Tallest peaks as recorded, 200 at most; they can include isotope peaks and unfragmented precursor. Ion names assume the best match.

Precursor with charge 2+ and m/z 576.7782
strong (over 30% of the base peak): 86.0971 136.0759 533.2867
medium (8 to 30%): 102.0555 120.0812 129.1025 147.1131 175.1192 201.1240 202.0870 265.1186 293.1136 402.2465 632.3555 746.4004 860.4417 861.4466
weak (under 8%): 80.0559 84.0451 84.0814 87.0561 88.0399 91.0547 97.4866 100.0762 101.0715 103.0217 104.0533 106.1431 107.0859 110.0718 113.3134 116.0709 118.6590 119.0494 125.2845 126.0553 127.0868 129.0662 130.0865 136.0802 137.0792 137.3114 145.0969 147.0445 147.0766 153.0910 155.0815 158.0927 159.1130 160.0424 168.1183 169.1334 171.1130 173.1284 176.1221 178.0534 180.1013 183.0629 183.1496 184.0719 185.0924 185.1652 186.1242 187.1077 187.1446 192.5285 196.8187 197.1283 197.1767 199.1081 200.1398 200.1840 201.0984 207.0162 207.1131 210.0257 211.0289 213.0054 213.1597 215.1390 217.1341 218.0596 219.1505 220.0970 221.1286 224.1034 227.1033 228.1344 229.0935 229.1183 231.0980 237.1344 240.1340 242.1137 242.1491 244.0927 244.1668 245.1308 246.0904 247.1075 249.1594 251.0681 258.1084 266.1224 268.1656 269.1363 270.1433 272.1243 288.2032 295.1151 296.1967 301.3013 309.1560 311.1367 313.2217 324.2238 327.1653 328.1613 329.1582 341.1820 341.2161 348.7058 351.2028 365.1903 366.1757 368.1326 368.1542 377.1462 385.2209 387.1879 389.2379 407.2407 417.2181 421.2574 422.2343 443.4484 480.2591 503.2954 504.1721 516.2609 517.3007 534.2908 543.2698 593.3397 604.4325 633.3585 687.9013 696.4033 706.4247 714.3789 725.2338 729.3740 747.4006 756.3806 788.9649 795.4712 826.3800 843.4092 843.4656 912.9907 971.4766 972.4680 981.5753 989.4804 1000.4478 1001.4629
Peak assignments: y1 175.12 | y2 288.20 | y3 402.25 | y4 533.29 | y5 632.36 | y6 746.40 | y7 860.44 | y8 989.48 | b2 293.11 | y1-17 158.09 | y3-17 385.22 | y4-17 516.26 | y6-17 729.37 | y6-17^2 365.19 | y7-17 843.41 | y8-18 971.48 | b4-17 504.17 | a2 265.12 | internal-NI-28 200.14 | internal-NN-28 201.10 | internal-NI 228.13 | internal-NN 229.09 | internal-EN 244.09 | internal-MN 246.09 | internal-NNV 328.16 | Imm-E-18 84.05 | Imm-L/I 86.10 | Imm-N 87.06 | Imm-E 102.06 | Imm-M 104.05 | Imm-Y 136.08 | Imm-Y isotope 137.08 | y1 isotope 176.12 | a2 isotope 266.12 | y4 isotope 534.29 | y5 isotope 633.36 | y6 isotope 747.40 | y7 isotope 861.45
Proposed sequence: YENNVMNIR
Certainty: confident
Chemical formula: C48H77N15O16S
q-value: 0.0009
Residues whose order the peaks leave open: none

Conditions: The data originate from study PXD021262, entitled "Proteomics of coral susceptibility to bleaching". The sample: organism: Montipora capitata; material: coral tissue and skeletal matrix. The proteins underwent trypsin digestion. Tandem mass spectra were obtained on Q Exactive by means of HCD fragmentation.